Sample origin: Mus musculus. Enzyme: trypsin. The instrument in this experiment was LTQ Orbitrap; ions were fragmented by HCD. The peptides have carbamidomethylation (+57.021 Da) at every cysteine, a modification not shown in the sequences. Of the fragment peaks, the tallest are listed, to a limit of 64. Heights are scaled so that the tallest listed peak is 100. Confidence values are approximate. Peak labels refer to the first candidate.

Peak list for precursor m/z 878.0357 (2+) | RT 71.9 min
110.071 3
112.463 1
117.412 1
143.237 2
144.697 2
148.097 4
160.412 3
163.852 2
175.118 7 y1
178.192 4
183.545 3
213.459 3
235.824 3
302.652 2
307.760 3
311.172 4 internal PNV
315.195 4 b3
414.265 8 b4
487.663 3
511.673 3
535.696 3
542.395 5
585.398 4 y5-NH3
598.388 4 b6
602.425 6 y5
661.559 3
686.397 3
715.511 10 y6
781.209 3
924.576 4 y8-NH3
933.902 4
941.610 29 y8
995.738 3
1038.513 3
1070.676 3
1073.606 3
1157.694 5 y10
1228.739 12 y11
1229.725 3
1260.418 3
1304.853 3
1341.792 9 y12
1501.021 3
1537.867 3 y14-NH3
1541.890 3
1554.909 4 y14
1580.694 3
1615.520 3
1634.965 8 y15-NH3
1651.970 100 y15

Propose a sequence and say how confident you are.
[Dimethyl:2H(4)]-APNVLASEPEIPK[Dimethyl:2H(4)]GIR [probable]

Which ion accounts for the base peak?
mz=1651.970; ion=y15; description=the last 15 residues (PNVLASEPEIPKGIR), charge 1+

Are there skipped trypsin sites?
It has none.

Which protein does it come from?
Adenylate kinase 2, mitochondrial (Ak2, Q9WTP6), residues 2 to 17.

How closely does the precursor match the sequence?
By calculation the m/z is 878.0344, which means an error of +1.5 ppm.